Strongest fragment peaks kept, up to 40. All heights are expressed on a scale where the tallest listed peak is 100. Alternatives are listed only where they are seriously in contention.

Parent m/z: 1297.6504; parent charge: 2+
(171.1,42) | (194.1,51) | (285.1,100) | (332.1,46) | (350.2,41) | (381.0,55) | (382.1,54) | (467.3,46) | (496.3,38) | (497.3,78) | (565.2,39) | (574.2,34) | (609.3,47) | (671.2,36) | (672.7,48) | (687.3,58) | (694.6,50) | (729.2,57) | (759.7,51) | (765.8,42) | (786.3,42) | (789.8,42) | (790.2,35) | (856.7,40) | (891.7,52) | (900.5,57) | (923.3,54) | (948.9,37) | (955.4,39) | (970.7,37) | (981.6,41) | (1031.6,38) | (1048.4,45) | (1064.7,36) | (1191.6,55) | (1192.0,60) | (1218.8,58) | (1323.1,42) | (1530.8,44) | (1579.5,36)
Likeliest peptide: DPHFLLTNADGNAASGINNVNQALK
Estimated probability: 90%
Modifications: none; Calculated monoisotopic mass: 2593.2885 Da; Precursor mass error: -0.9 ppm; Backbone bonds with an ion: 5 of 24; Organism: Trichodesmium erythraeum; Neutral mass: 2593.286 Da
What each peak is: 332.1 (b3-H2O), 350.2 (b3), 497.3 (b4), 786.3 (y7), 900.5 (y8), 1192.0 (y23++)

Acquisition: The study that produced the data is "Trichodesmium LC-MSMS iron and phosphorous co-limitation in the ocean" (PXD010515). Material from Trichodesmium erythraeum IMS101 was analysed. Sample details: strain: IMS101. The digest was prepared with trypsin. Analysis was carried out on Orbitrap Fusion. Low-resolution MS/MS; allow 0.5 m/z on fragment masses.